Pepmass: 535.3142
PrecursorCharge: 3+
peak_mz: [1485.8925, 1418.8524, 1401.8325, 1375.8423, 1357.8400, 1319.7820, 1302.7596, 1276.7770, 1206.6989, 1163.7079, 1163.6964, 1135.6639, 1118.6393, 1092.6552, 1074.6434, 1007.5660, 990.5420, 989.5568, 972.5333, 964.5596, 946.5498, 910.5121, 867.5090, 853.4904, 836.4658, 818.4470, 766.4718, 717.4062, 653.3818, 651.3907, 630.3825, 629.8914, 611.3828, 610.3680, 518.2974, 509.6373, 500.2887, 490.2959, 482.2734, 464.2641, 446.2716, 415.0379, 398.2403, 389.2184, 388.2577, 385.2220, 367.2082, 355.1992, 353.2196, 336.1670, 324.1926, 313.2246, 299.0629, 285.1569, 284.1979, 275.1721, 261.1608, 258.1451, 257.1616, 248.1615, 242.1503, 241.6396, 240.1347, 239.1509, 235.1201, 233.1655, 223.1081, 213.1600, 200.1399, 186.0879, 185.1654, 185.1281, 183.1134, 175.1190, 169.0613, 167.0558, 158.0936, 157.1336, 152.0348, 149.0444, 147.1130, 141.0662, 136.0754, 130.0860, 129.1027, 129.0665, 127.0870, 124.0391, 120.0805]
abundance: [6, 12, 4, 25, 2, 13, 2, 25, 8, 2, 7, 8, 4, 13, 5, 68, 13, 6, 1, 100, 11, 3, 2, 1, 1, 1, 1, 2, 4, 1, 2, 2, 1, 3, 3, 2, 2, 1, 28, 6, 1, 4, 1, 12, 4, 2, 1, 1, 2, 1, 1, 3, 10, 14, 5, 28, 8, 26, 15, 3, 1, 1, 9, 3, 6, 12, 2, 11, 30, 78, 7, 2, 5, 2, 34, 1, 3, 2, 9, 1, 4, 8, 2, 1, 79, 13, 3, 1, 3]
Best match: GQVLAKPGSIK[+43.0058]PHTK, probability 0.85
Explained intensity: 53%
Cleavages seen: 12 of 14
Measured neutral mass: 1602.921 Da
Identified fragments: {"147.1130": "y1", "248.1615": "y2", "385.2220": "y3", "482.2734": "y4", "241.6396": "y4(2+)", "653.3818": "y5", "853.4904": "y7", "910.5121": "y8", "1007.5660": "y9", "1135.6639": "y10", "1206.6989": "y11", "1319.7820": "y12", "1418.8524": "y13", "186.0879": "b2", "285.1569": "b3", "398.2403": "b4", "610.3680": "b12(2+)", "129.1027": "y1-H2O", "130.0860": "y1-NH3", "367.2082": "y3-H2O", "464.2641": "y4-H2O", "836.4658": "y7-NH3", "989.5568": "y9-H2O", "990.5420": "y9-NH3", "1118.6393": "y10-NH3", "1302.7596": "y12-NH3", "651.3907": "y12-H2O(2+)", "1401.8325": "y13-NH3", "169.0613": "b2-NH3", "158.0936": "a2", "257.1616": "a3", "240.1347": "internal GSI-H2O", "258.1451": "internal GSI", "284.1979": "internal VLA", "313.2246": "internal LAK", "336.1670": "internal PHT", "355.1992": "internal PGSI"}

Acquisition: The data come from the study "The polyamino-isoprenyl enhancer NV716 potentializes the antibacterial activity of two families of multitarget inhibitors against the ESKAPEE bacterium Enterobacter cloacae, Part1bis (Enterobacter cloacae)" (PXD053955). Sample from Enterobacter cloacae. Sample details: strain: ATCC 23355; material: cell lysate; extract: streptavidin enrichment of click-labelled proteins. Protease: trypsin. The experiment used Q Exactive Plus as its mass spectrometer. Peaks come from MaxQuant's processed lists, in which most multiply charged fragments are given as 1+.